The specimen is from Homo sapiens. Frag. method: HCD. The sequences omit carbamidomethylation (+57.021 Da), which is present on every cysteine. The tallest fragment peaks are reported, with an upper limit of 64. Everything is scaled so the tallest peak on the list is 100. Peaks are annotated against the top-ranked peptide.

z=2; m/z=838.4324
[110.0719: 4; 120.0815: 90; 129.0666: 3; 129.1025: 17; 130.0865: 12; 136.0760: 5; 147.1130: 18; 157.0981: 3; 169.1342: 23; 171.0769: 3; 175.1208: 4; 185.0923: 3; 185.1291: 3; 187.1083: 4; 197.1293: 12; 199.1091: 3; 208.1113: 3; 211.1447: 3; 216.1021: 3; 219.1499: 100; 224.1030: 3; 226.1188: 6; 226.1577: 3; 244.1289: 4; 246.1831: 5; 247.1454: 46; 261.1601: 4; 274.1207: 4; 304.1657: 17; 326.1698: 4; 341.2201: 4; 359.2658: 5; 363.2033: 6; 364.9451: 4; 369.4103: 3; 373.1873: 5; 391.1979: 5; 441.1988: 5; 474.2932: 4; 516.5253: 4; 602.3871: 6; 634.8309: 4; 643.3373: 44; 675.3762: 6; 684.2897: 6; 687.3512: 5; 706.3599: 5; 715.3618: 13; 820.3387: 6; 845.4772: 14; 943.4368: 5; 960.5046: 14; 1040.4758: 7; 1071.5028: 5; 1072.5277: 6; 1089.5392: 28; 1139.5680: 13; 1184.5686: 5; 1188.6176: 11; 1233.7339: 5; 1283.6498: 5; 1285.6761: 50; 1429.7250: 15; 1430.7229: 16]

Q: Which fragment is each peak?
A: {"147.1130": "y1", "246.1831": "y2", "359.2658": "y3", "474.2932": "y4", "602.3871": "y5", "845.4772": "y7", "960.5046": "y8", "1089.5392": "y9", "1188.6176": "y10", "1285.6761": "y11", "643.3373": "y11 2+", "1429.7250": "y13", "715.3618": "y13 2+", "247.1454": "b2", "304.1657": "b3", "391.1979": "b4", "129.1025": "y1-H2O", "130.0865": "y1-NH3", "1072.5277": "y9-NH3", "634.8309": "y11-NH3 2+", "706.3599": "y13-H2O 2+", "373.1873": "b4-H2O", "1184.5686": "b11-H2O", "219.1499": "a2", "363.2033": "a4", "157.0981": "int VG", "169.1342": "int PV-CO", "185.0923": "int SP", "197.1293": "int PV", "244.1289": "int KD", "326.1698": "int PVE", "441.1988": "int PVED", "684.2897": "int PVEDNE", "120.0815": "immonium F", "1430.7229": "y13 iso1"}

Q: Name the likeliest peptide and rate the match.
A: FVGSPVEDNEKDLVK - 0.99

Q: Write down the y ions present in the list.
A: y1, y2, y3, y4, y5, y7, y8, y9, y10, y11 and y13.

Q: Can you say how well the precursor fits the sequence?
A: Theory gives m/z 838.4305; the error is then +2.3 ppm.

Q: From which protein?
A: 26S proteasome non-ATPase regulatory subunit 4 (PSMD4, P55036), residues 112 to 126.